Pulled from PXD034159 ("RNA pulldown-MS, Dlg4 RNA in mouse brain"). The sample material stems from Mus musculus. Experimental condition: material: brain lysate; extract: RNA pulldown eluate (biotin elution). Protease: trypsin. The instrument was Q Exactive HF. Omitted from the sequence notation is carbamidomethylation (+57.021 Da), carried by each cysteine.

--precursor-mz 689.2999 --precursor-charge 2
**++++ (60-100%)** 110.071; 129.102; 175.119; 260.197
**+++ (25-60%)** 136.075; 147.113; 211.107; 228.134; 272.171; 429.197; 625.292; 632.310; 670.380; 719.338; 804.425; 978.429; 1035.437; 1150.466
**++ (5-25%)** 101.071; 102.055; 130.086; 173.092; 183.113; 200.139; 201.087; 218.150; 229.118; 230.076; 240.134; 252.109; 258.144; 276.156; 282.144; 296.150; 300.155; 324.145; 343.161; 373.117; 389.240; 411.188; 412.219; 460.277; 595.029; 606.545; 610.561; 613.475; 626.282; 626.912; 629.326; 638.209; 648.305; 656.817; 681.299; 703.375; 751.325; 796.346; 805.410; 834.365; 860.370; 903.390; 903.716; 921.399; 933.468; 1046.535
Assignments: 129.10 [y1-H2O], 130.09 [y1-NH3], 147.11 [y1], 200.14 [a2], 211.11 [b2-NH3], 228.13 [b2], 230.08 [int N[Deamidated]GG], 260.20 [y2], 343.16 [b3], 373.12 [int PCD], 632.31 [y5], 719.34 [y6], 834.37 [y7], 903.39 [y8-H2O], 921.40 [y8], 1035.44 [y10], 1150.47 [y11]
Candidate: LNN[Deamidated]GGSDSPCDLK (prob. 0.99)
Modified residues: deamidation on N3 | Elemental formula: C54H88N16O24S | Backbone bonds with an ion: 8 of 12 | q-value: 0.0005 | Species: Mus musculus | Neutral mass: 1376.585 Da